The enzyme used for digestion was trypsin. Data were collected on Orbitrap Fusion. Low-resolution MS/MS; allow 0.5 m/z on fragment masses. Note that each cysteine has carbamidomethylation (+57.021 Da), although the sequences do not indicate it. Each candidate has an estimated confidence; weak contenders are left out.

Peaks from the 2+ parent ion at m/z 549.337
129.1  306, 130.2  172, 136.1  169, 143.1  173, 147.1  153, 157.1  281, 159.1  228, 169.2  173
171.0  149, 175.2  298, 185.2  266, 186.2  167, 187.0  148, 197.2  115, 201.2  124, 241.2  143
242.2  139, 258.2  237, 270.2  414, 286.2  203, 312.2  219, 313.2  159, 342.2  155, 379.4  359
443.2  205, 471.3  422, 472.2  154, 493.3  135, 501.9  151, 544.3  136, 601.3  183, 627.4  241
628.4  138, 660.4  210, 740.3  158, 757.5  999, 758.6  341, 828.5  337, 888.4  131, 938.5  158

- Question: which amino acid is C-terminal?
  That is arginine (R).

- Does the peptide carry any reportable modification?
  None.

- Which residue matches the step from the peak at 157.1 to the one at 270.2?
  A gap of 113.1 fits leucine or isoleucine (L/I), residue mass 113.1.

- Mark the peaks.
  175.2 y1 +R, 660.4 y6, 757.5 y7 +P, 379.4 y7++, 828.5 y8 +A, 471.3 y9++ +I, 157.1 b2 +VG, 270.2 b3 +I, 258.2 y2-H2O, 129.1 a2, 758.6 y7 iso1

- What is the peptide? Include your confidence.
  VGIAPTLIGTR
Confidence: 0.99